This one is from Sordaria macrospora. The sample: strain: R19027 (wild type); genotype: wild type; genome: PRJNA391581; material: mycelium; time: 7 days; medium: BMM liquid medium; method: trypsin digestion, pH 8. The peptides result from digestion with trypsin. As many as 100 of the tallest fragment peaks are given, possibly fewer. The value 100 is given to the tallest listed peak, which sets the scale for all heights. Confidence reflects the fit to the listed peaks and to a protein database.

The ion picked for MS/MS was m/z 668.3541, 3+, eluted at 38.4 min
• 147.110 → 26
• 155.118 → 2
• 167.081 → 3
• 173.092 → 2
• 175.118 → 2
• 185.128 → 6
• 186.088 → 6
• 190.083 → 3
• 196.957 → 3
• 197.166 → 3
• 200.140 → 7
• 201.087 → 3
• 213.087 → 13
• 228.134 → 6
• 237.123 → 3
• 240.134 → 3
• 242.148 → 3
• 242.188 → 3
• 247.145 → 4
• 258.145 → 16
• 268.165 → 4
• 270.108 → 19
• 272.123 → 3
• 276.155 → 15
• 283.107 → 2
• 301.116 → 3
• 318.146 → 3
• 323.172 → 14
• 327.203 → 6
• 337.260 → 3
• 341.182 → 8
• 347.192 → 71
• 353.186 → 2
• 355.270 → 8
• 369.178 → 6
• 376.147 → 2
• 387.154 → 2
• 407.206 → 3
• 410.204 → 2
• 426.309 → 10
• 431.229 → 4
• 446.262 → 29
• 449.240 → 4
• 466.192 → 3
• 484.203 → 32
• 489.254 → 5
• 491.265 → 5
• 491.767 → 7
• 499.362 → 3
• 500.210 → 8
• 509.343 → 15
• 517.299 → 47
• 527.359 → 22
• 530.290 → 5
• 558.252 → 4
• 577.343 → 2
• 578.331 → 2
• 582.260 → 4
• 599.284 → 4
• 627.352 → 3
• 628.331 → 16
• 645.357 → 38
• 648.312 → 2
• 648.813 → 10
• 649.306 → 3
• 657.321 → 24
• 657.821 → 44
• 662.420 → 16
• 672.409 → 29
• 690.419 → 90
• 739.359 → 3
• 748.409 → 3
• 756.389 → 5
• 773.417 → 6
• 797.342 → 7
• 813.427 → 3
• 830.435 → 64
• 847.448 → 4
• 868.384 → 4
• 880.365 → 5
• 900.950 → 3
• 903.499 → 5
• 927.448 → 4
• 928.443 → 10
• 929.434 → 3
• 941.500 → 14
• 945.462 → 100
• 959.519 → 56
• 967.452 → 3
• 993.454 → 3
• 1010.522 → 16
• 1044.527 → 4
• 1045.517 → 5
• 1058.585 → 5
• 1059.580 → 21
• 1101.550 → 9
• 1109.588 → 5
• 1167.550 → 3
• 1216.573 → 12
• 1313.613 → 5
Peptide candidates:
* KLLATYPN[Deamidated]GVDGQQAVAEK, high
Elemental formula: C88H143N23O30
Calculated mass: 2002.0371 Da
Share of listed intensity explained: 76%
Cleavages seen: 17 of 18
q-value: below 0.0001
From protein: phosphoserine transaminase (SMACR_04494, A0A8S9A163)
Species: Sordaria macrospora
Residues whose order the peaks leave open: K1-L2
Assignments: 147.110 is y1; 173.092 is int. AT; 185.128 is int. LA; 186.088 is int. GQ; 201.087 is int. AE; 213.087 is int. PN[Deamidated]; 242.148 is int. AVA; 242.188 is b2; 258.145 is y2-18; 270.108 is int. PN[Deamidated]G; 272.123 is int. N[Deamidated]GV; 276.155 is y2; 301.116 is int. DGQ; 337.260 is b3-18; 347.192 is y3; 355.270 is b3; 369.178 is int. PN[Deamidated]GV; 376.147 is int. YPN[Deamidated]; 387.154 is int. N[Deamidated]GVD; 407.206 is y8-17(2+); 426.309 is b4; 446.262 is y4; 449.240 is int. LATY; 484.203 is int. PN[Deamidated]GVD; 499.362 is a5; 509.343 is b5-18; 517.299 is y5; 527.359 is b5; 627.352 is y6-18; 628.331 is y6-17; 645.357 is y6; 648.312 is y13-18(2+); 648.813 is y13-17(2+); 657.321 is y13(2+); 662.420 is a6; 672.409 is b6-18; 690.419 is b6; 756.389 is y7-17; 773.417 is y7; 830.435 is y8; 927.448 is y9-18; 928.443 is y9-17; 941.500 is b9-18; 945.462 is y9; 959.519 is b9; 1044.527 is y10; 1058.585 is b10; 1101.550 is y11; 1216.573 is y12; 1313.613 is y13